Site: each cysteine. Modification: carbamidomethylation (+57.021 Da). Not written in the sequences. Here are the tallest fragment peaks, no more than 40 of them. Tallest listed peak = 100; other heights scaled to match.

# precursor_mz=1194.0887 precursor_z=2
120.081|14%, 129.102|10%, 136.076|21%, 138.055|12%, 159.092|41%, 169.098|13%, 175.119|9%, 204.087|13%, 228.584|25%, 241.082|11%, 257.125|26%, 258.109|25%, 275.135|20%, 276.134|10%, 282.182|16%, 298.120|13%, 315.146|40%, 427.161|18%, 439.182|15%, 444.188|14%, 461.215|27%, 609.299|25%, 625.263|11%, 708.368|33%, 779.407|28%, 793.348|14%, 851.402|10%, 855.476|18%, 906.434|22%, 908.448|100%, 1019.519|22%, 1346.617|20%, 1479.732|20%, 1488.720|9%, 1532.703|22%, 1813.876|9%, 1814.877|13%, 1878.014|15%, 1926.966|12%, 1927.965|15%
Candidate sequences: {"LTEHQVAEPPEDWPALIWQQ": "90%"}
Formula: C110H159N27O33
Theoretical neutral mass: 2386.1594 Da
Backbone bonds with an ion: 9 of 19
Protein match: Enhancer of mRNA-decapping protein 4 (EDC4, Q6P2E9)
Species: Homo sapiens
Peptide ends: one end was not made by the enzyme
Fragment assignments: 908.448 b8, 159.092 W immonium, 315.146 WQ internal, 708.368 b6, 779.407 b7, 461.215 y3, 257.125 y2-18, 258.109 y2-17, 609.299 b5, 1532.703 b13, 1479.732 y12, 275.135 y2, 1346.617 b12, 855.476 y7, 282.182 PAL internal, 1927.965 b17 13C, 439.182 PPED internal, 444.188 y3-17, 1814.877 b16 13C, 169.098 PA internal, 1926.966 b17, 625.263 PPEDW internal, 1813.876 b16

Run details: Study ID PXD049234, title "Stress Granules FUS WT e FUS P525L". The analysed material came from Homo sapiens. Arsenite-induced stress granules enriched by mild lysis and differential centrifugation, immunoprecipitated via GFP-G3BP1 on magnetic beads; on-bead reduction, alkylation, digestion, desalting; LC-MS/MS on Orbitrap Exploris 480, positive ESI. Conditions of this sample: material: stress granule immunoprecipitate; genotype: FUS wild type; treatment: anti-GFP pull-down (GFP-G3BP1); stress: sodium arsenite 0.5 mM. Digestion of the proteins employed trypsin. MS2 spectra: HCD, acquired on Orbitrap Exploris 480.